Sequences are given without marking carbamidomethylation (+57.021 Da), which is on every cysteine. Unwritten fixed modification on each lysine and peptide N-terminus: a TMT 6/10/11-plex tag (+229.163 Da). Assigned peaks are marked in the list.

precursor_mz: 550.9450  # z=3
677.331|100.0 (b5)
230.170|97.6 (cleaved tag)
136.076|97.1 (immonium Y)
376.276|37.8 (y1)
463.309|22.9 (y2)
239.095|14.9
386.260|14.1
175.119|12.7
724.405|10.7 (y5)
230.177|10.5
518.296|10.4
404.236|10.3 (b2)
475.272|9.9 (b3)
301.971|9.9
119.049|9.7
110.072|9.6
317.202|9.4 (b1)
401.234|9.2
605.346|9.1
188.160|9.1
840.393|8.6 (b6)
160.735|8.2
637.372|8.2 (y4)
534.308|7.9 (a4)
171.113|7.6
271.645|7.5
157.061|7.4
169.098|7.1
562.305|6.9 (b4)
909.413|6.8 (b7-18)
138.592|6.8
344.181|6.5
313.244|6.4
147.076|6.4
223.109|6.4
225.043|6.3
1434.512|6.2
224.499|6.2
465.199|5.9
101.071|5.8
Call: SSASDYSSSSSK 99%
Mods: only the fixed ones
Molecular formula: C62[13C]8H113N15[15N]2O28
Precursor mass error: -1.1 ppm
Matched intensity: 66%
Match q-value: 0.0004
Measured neutral mass: 1649.813 Da

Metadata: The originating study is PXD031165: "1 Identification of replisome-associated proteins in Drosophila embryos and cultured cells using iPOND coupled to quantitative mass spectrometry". The sample was obtained from Drosophila melanogaster. Sample conditions: material: whole embryos; time: 3-5 h after egg laying (post-MZT); extract: iPOND streptavidin pull-down of EdU-labelled nascent chromatin; multiplexed conditions: EdU pulse and thymidine chase replicates. Proteolysis was carried out with trypsin. Method used for fragmentation: HCD.